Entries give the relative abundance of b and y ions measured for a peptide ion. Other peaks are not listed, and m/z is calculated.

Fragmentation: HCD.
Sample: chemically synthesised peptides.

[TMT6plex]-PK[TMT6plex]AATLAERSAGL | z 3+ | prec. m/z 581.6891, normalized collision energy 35
#1 413.7812(10000) b4²⁺
#2 556.3656(8599) b7²⁺
#3 520.8470(8501) b6²⁺
#4 464.3050(8398) b5²⁺
#5 620.8869(7900) b8²⁺
#6 378.2626(7500) b3²⁺
#7 189.1234(5000) y2
#8 342.7441(4700) b2²⁺
#9 703.3734(4600) y7
#10 917.5051(4399) y9
#11 503.2936(3799) y5
#12 132.1019(3401) y1
#13 816.4574(3401) y8
#14 988.5422(2600) y10
#15 1059.5793(1899) y11
#16 708.9222(1400) y12²⁺
#17 632.3362(700) y6
#18 260.1605(500) y3
#19 347.1925(500) y4

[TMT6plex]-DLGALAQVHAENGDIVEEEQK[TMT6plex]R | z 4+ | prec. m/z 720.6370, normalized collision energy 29
#1 873.4470(10000) y13²⁺
#2 898.5195(7002) b7
#3 699.4238(6001) b5
#4 586.3398(5000) b4
#5 770.4610(5000) b6
#6 837.9285(5000) y12²⁺
#7 997.5880(5000) b8
#8 628.3201(3999) y14³⁺
#9 941.9764(3999) y14²⁺
#10 567.8271(3000) b9²⁺
#11 773.4072(3000) y11²⁺
#12 175.1190(2000) y1
#13 459.7639(2000) y5²⁺
#14 603.3456(2000) b10²⁺
#15 630.3615(2000) y8²⁺
#16 667.8669(1000) b11²⁺
#17 810.9126(1000) b14²⁺
#18 991.5107(1000) y15²⁺